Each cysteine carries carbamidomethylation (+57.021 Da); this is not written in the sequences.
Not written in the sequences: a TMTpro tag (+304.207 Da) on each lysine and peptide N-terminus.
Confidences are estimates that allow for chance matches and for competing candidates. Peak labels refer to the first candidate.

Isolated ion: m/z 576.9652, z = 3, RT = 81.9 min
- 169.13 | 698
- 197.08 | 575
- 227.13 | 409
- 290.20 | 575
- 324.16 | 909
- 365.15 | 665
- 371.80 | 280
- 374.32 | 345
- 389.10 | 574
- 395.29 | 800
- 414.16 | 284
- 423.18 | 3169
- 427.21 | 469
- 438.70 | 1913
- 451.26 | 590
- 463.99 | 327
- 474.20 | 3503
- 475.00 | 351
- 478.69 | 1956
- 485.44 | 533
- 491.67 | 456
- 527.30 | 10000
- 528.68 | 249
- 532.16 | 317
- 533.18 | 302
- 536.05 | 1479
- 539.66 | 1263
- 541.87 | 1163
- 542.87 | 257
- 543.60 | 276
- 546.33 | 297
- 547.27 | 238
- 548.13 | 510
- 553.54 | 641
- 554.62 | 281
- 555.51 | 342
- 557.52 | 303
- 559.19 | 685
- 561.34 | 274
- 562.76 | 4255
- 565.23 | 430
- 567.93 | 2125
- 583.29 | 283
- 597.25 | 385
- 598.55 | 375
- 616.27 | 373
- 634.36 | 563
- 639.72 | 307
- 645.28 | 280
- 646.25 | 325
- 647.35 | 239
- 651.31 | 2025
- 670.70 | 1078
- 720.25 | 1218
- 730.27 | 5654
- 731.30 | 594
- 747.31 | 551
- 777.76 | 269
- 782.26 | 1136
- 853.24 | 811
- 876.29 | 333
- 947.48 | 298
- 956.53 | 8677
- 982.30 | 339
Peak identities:
290.20: y2+ +DR
389.10: y3+ +V
536.05: y4+ +F
651.31: y5+ +D
782.26: y6+ +M
853.24: y7+ +A
427.21: y7++
982.30: y8+ +E
491.67: y8++
548.13: y9++ +I
634.36: b3+ +EIS
747.31: b4+ +I
876.29: b5+ +E
438.70: b5++
947.48: b6+ +A
474.20: b6++
670.70: b9++ +MDF
720.25: b10++ +V
616.27: b3-H2O+
Candidates: {"EISIEAMDFVDR": "strong"}
Mods: only the fixed ones
Calculated mass: 1727.8725 Da
Intensity explained: 26%
Backbone bonds with an ion: 8 of 11
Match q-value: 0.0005
Protein: Titin (TTN, Q8WZ42)
Position in protein: 32400-32411
Species: Homo sapiens
Order taken from the database: E1-S3, D11-R12

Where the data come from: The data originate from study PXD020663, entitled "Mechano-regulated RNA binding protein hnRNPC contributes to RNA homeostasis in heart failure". Organism of origin: Homo sapiens. Digested with trypsin. Mass spectrometer Orbitrap Fusion Lumos, fragmentation CID. Fragment m/z values are accurate only to about 0.5.